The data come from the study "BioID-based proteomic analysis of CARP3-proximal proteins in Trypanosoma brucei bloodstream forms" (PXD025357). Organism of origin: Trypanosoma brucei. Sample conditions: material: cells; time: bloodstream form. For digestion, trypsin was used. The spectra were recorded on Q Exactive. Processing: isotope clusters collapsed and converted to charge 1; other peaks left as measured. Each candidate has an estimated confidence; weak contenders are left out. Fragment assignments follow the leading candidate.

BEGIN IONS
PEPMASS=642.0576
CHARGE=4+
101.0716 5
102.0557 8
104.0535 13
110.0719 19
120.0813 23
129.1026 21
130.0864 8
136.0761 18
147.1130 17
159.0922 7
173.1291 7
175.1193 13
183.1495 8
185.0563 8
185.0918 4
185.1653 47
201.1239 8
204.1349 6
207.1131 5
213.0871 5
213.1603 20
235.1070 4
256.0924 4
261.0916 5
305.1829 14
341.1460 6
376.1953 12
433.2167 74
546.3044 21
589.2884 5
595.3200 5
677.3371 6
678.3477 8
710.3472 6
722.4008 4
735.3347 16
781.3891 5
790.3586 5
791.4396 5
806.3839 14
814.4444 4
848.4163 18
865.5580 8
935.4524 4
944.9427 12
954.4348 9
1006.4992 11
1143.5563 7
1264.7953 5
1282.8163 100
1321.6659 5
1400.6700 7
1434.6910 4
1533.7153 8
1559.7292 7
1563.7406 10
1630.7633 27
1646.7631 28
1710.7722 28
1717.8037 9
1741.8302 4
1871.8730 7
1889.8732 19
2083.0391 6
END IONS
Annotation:
- 175.1193: y(1)
- 376.1953: y(4)
- 433.2167: y(5)
- 546.3044: y(6)
- 677.3371: y(7)
- 806.3839: y(8)
- 1006.4992: y(10)
- 1143.5563: y(11)
- 1533.7153: y(14)
- 1630.7633: y(15)
- 1717.8037: y(16)
- 735.3347: b(7)
- 848.4163: b(8)
- 935.4524: b(9)
- 1559.7292: b(14)
- 1646.7631: b(15)
- 944.9427: b(17) 2+
- 1400.6700: y(13)-H2O
- 1741.8302: b(16)-H2O
- 1871.8730: b(17)-NH3
- 173.1291: int(LS-CO)
- 185.0918: int(SP)
- 201.1239: int(LS)
- 213.0871: int(PD)
- 261.0916: int(EM)
- 341.1460: int(PDQ)
- 101.0716: imm Q
- 102.0557: imm E
- 104.0535: imm M
- 110.0719: imm H
- 120.0813: imm F
Top hit: KGFEESGLSPDQFHSIEMIGGGSR, 0.99
PTMs: none | Molecular formula: C110H169N31O38S | Mass error: +1.8 ppm | Intensity explained: 49% | Bonds covered: 13 of 23 | Protein's organism: Trypanosoma brucei | Precursor neutral mass: 2564.201 Da | Order not shown by the fragments: K1-G7, D11-F13, G21-S23